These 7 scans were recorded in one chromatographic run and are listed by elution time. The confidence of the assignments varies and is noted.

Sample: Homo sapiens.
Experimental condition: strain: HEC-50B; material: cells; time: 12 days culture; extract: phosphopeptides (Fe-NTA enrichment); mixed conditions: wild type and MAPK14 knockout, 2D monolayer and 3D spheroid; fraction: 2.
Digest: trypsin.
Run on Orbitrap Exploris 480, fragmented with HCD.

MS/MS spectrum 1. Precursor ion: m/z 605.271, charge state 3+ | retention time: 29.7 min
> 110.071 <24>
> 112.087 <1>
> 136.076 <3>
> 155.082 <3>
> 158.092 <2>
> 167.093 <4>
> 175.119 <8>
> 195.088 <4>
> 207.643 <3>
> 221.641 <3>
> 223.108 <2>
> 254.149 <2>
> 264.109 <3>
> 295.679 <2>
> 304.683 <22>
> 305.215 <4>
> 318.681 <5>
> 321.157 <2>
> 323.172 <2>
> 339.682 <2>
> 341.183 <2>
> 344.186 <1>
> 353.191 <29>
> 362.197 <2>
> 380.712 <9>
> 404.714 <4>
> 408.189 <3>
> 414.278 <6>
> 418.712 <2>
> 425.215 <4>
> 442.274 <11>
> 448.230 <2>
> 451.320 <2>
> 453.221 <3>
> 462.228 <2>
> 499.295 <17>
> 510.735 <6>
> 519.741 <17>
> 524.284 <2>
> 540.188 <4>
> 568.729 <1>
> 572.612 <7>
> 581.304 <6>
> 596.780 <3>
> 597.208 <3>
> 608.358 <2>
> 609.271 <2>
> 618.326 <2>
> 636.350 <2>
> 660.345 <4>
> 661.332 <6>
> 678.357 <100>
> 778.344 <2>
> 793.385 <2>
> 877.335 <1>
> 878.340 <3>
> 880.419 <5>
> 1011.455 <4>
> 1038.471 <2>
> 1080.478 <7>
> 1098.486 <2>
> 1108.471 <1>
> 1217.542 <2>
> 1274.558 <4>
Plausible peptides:
1. [TMTpro]-HGHS[Phospho]MSDPGVSYR	0.99
Fragment annotation:
mz,ion
175.119,y1
425.215,y3
524.284,y4
581.304,y5
678.357,y6
339.682,y6^2
793.385,y7
880.419,y8
1011.455,y9
442.274,b1
221.641,b1^2
499.295,b2
636.350,b3
318.681,b3^2
568.729,b7^2
158.092,y1-NH3
321.157,y2-NH3
408.189,y3-NH3
660.345,y6-H2O
661.332,y6-NH3
1080.478,y10-H3PO4
1217.542,y11-H3PO4
609.271,y11-H3PO4^2
1274.558,y12-H3PO4
353.191,b4-H3PO4^2
418.712,b5-H3PO4^2
462.228,b6-H3PO4^2
1038.471,b7-H3PO4
519.741,b7-H3PO4^2
596.780,b9-H3PO4^2
414.278,a1
608.358,a3
572.612,p-H3PO4^3
155.082,internal PG
167.093,internal GH-CO
195.088,internal GH
254.149,internal PGV
341.183,internal PGVS
110.071,Imm-H
112.087,Imm-R-NH3
136.076,Imm-Y
305.215,intact tag

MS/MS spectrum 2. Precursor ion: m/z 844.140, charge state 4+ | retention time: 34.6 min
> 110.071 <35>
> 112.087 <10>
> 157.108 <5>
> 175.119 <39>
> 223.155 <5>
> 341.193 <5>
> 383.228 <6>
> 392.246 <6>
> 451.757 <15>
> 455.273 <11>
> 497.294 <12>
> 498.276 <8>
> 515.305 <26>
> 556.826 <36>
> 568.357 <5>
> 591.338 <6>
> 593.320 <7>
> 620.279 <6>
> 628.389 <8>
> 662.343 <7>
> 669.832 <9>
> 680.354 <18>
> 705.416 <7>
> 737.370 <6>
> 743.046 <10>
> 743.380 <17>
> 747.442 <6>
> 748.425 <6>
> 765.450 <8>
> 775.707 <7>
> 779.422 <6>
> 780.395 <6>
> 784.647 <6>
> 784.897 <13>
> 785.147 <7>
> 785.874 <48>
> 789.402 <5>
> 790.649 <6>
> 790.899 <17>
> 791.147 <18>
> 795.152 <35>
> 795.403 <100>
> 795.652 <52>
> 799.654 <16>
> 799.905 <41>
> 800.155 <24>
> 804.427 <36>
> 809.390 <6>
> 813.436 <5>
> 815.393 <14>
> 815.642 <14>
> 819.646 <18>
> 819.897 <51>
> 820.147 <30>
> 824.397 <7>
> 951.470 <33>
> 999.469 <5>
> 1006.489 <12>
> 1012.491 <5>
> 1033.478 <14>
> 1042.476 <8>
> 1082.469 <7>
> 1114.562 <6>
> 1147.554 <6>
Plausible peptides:
1. [TMTpro]-SGSGSVGN[Deamidated]GS[Phospho]S[Phospho]RYSPSQNSPIHHIPSRR	0.75
2. [TMTpro]-SGSGSVGNGSSRYS[Phospho]PSQNS[Phospho]PIHHIPSRR with an M+1 precursor	0.10
3. none of these	0.15
Fragment annotation for the first candidate:
mz,ion
175.119,y1
515.305,y4
628.389,y5
765.450,y6
383.228,y6^2
451.757,y7^2
556.826,y9^2
813.436,y14^2
392.246,b1
593.320,b4
680.354,b5
779.422,b6
951.470,b8
157.108,y1-H2O
497.294,y4-H2O
498.276,y4-NH3
747.442,y6-H2O
748.425,y6-NH3
591.338,y10-H2O^2
804.427,y14-H2O^2
662.343,b5-H2O
1082.469,b19-H3PO4^2
819.646,p-H3PO4^4
341.193,internal PSR
110.071,Imm-H
112.087,Imm-R-NH3
819.897,p-H3PO4^4+i
820.147,p-H3PO4^4+2i

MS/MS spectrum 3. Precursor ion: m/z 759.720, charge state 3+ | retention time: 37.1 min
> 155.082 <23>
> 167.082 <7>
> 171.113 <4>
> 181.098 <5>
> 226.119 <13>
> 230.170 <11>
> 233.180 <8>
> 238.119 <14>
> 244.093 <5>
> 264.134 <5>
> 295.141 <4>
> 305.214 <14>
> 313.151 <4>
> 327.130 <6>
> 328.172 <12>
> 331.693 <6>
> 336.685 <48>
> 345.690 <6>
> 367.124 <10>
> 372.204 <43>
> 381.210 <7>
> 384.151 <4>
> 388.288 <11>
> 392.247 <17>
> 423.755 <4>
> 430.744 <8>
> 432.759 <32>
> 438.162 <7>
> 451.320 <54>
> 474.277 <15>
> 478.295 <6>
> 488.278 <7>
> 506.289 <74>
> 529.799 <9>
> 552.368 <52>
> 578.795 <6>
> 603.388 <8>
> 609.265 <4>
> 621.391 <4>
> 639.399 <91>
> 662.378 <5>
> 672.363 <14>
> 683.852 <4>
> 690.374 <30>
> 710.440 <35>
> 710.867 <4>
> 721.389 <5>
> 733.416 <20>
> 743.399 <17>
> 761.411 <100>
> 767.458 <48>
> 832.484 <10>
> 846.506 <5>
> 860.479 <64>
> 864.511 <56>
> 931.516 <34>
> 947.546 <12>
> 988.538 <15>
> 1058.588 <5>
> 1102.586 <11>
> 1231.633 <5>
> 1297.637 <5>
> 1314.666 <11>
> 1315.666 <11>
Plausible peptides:
1. [TMTpro]-SNPSAVAGNET[Phospho]PGASTK[TMTpro] with an M+1 precursor	0.99
Fragment annotation:
mz,ion
451.320,y1
552.368,y2
639.399,y3
710.440,y4
767.458,y5
864.511,y6
432.759,y6^2
392.247,b1
506.289,b2
690.374,b4
761.411,b5
860.479,b6
931.516,b7
988.538,b8
1102.586,b9
1231.633,b10
621.391,y3-H2O
846.506,y6-H2O
423.755,y6-H2O^2
947.546,y7-H3PO4
474.277,y7-H3PO4^2
488.278,b2-H2O
672.363,b4-H2O
743.399,b5-H2O
1314.666,b11-H3PO4
478.295,a2
662.378,a4
733.416,a5
832.484,a6
155.082,internal PG
171.113,internal AV
226.119,internal PGA
244.093,internal NE
313.151,internal PGAS
305.214,intact tag
1315.666,b11-H3PO4+i

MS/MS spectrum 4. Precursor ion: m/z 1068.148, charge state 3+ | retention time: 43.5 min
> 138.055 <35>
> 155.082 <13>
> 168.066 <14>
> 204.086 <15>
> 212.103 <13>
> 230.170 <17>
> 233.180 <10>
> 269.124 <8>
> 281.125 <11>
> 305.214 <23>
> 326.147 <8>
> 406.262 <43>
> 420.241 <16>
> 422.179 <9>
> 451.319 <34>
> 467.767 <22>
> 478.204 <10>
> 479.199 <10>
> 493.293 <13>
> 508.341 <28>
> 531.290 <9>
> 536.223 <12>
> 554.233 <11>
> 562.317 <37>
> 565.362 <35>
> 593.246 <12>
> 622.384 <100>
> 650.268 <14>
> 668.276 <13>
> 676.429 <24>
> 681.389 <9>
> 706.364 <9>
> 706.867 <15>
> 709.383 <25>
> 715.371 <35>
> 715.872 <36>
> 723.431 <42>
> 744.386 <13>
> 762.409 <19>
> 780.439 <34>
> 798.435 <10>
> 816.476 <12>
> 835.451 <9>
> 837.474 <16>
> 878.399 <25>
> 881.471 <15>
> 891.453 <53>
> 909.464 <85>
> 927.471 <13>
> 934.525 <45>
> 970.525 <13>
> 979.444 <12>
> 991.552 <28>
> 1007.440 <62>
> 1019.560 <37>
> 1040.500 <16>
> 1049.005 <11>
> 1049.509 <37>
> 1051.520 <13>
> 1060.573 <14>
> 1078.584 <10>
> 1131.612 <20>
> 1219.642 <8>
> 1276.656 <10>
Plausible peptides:
1. [TMTpro]-TSS[Phospho]FAEPGGGGGGGGGGPGGSAS[Phospho]GPGGTGGGK[TMTpro] with an M+1 precursor	0.75
2. [TMTpro]-TSS[Phospho]FAEPGGGGGGGGGGPGGS[Phospho]ASGPGGTGGGK[TMTpro] with an M+1 precursor	0.20
These differ only in where the modification sits.
Fragment annotation for the first candidate:
mz,ion
451.319,y1
508.341,y2
565.362,y3
622.384,y4
723.431,y5
837.474,y7
934.525,y8
467.767,y8^2
991.552,y9
406.262,b1
493.293,b2
878.399,b5
1007.440,b6
1060.573,y10-H3PO4
1131.612,y11-H3PO4
715.371,y15-H3PO4^2
1049.005,y26-H3PO4^2
562.317,b3-H3PO4
709.383,b4-H3PO4
909.464,b6-H3PO4
979.444,a6
155.082,internal PG
212.103,internal PGG
269.124,internal PGGG
326.147,internal PGGGG
305.214,intact tag
715.872,y15-H3PO4^2+i
1049.509,y26-H3PO4^2+i

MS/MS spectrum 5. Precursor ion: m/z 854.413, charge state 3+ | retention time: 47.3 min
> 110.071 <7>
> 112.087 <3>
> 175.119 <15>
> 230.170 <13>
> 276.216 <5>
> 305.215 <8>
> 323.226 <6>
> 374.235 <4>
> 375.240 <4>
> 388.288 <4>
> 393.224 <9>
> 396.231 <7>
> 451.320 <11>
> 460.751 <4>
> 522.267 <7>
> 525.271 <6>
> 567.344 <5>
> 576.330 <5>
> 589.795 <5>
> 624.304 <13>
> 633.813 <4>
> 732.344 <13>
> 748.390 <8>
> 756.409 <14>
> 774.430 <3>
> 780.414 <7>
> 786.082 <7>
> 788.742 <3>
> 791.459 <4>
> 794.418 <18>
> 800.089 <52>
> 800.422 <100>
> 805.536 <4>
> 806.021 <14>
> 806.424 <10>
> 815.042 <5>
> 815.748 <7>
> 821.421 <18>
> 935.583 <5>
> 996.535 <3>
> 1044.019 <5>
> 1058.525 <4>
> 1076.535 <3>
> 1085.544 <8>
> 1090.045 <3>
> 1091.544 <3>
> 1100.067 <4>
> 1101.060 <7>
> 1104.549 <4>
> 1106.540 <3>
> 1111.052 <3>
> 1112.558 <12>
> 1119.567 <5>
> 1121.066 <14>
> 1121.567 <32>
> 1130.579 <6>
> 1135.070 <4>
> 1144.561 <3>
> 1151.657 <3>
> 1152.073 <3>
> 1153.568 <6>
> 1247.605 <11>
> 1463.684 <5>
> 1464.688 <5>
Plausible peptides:
1. [TMTpro]-M[Oxidation]K[TMTpro]DTDS[Phospho]EEEIREAFR with an M+1 precursor	0.95
Fragment annotation:
mz,ion
175.119,y1
393.224,y3
522.267,y4
791.459,y6
396.231,y6^2
460.751,y7^2
525.271,y8^2
589.795,y9^2
774.430,y6-NH3
1247.605,y10-H3PO4
624.304,y10-H3PO4^2
1463.684,y12-H3PO4
732.344,y12-H3PO4^2
935.583,b3-CH4SO
1151.657,b5-CH4SO
1144.561,b14-H3PO4^2
821.421,p-H3PO4^3
112.087,Imm-R-NH3
305.215,intact tag
1464.688,y12-H3PO4+i

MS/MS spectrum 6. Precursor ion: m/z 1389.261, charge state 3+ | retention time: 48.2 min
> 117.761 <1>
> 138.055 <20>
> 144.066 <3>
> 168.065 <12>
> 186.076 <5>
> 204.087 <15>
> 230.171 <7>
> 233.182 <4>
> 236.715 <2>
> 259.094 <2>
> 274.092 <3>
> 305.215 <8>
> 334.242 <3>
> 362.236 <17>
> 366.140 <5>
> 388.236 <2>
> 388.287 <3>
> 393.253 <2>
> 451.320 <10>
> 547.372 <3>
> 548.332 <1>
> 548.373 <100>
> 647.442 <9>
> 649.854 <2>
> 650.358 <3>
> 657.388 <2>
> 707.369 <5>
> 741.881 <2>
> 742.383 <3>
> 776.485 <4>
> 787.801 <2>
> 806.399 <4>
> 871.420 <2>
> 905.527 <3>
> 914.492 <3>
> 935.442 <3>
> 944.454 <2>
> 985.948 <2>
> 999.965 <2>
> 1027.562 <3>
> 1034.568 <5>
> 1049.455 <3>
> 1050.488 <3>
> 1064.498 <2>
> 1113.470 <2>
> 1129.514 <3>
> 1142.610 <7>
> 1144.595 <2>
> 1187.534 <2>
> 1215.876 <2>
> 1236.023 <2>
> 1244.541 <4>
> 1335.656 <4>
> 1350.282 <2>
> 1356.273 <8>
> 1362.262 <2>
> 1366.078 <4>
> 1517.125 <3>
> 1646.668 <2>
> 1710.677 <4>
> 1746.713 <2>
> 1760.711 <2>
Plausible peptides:
1. [TMTpro]-GPPTQELDRDS[Phospho]EEEEEEDDEDGEDEEEVPK[TMTpro] with an M+2 precursor	0.99
Fragment annotation:
mz,ion
451.320,y1
548.373,y2
647.442,y3
776.485,y4
905.527,y5
1034.568,y6
1335.656,y9
362.236,b1
657.388,b4
914.492,b6
1027.562,b7
1142.610,b8
649.854,b9^2
707.369,b10^2
1113.470,b16^2
741.881,b11-H3PO4^2
806.399,b12-H3PO4^2
935.442,b14-H3PO4^2
999.965,b15-H3PO4^2
1064.498,b16-H3PO4^2
1366.078,b21-H3PO4^2
334.242,a1
259.094,internal EE
305.215,intact tag
650.358,b9^2+i
742.383,b11-H3PO4^2+i

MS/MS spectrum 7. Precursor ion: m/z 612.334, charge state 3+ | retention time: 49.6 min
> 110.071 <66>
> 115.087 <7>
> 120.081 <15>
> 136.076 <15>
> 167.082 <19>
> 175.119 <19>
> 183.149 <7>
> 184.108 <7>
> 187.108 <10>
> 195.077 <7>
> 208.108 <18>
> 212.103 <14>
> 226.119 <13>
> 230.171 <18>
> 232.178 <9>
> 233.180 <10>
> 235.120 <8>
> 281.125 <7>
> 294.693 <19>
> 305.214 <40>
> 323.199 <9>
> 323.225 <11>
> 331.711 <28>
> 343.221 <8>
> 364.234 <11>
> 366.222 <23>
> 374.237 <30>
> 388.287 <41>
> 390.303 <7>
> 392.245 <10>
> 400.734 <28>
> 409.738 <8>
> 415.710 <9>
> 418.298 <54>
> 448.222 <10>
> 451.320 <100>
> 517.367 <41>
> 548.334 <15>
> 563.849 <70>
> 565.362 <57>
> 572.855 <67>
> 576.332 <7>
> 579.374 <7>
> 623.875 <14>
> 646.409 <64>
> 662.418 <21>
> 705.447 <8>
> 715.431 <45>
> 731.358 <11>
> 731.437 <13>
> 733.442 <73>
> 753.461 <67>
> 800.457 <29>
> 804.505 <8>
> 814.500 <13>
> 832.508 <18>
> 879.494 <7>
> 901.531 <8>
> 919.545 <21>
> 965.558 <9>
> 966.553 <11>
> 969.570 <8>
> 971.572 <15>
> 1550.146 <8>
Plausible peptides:
1. [TMTpro]-LVESVSSS[Phospho]PNK[TMTpro]	0.98
Fragment annotation:
mz,ion
451.320,y1
565.362,y2
662.418,y3
331.711,y3^2
418.298,b1
517.367,b2
646.409,b3
733.442,b4
832.508,b5
919.545,b6
548.334,y2-NH3
323.199,y3-NH3^2
731.437,y4-H3PO4
366.222,y4-H3PO4^2
409.738,y5-H3PO4^2
715.431,b4-H2O
814.500,b5-H2O
901.531,b6-H2O
390.303,a1
705.447,a4
184.108,internal PN-CO
187.108,internal SV
212.103,internal PN
305.214,intact tag